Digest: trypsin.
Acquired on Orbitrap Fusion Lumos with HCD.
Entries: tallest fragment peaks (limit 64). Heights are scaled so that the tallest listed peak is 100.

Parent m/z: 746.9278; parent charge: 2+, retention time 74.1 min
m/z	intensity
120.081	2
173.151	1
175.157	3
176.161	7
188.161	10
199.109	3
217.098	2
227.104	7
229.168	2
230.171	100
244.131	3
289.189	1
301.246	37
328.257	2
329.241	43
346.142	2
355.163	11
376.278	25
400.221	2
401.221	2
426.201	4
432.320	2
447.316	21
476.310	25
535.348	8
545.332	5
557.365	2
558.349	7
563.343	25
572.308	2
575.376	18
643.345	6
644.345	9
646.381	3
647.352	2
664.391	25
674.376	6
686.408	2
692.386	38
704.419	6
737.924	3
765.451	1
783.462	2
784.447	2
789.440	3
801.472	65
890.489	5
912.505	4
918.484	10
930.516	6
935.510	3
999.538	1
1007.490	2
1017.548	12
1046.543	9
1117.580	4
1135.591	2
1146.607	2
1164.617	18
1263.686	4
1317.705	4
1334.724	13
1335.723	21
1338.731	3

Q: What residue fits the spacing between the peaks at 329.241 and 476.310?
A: The difference is 147.069, which corresponds to phenylalanine (F), residue mass 147.068.

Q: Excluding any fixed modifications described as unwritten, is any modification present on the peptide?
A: Yes, this peptide carries a TMT 6/10/11-plex tag on the N-terminus and a TMT 6/10/11-plex tag on K9.

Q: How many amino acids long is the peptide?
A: It has 9 residues.

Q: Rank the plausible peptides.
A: [TMT6plex]-VFSEPEQAK[TMT6plex] (very strong, 99%)

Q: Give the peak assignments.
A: {"120.081": "F immonium", "199.109": "int(EP-28)", "227.104": "int(EP)", "230.171": "whole tag", "301.246": "a1", "329.241": "b1", "355.163": "int(PEQ)", "376.278": "y1", "426.201": "int(PEQA)", "447.316": "y2", "476.310": "b2", "535.348": "a3", "545.332": "b3-18", "557.365": "y3-18", "558.349": "y3-17", "563.343": "b3", "575.376": "y3", "664.391": "a4", "674.376": "b4-18", "686.408": "y4-18", "692.386": "b4", "704.419": "y4", "737.924": "prec-18^2", "783.462": "y5-18", "784.447": "y5-17", "789.440": "b5", "801.472": "y5", "890.489": "a6", "912.505": "y6-18", "918.484": "b6", "930.516": "y6", "999.538": "y7-18", "1017.548": "y7", "1046.543": "b7", "1117.580": "b8", "1146.607": "y8-18", "1164.617": "y8"}